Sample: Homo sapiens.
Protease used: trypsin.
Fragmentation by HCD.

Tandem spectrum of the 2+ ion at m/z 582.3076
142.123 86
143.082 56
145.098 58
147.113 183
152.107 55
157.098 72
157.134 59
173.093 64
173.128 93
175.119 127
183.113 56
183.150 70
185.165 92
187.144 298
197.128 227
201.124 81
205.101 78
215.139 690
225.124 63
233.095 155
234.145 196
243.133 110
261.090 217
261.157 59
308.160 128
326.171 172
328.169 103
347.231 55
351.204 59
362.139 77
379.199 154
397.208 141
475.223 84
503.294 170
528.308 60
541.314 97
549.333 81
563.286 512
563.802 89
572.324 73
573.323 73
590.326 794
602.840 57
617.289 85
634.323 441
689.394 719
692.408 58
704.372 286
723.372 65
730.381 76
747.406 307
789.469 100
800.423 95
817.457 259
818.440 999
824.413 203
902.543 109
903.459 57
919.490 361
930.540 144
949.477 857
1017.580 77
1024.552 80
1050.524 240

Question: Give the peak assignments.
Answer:
175.119,y1
503.294,y4
590.326,y5
689.394,y6
818.440,y7
949.477,y8
1050.524,y9
215.139,b2
475.223,b4
800.423,y7-H2O
197.128,b2-H2O
328.169,b3-H2O
187.144,a2
173.128,int. SL-CO
183.113,int. SL-H2O
201.124,int. SL
205.101,int. TM-CO
233.095,int. TM
261.090,int. MQ[Deamidated]
362.139,int. TMQ[Deamidated]

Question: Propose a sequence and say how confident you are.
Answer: LTMQ[Deamidated]VSSLQR
Chance of being right: 99%

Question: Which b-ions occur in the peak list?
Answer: b2 and b4.

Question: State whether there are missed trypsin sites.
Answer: The peptide contains none.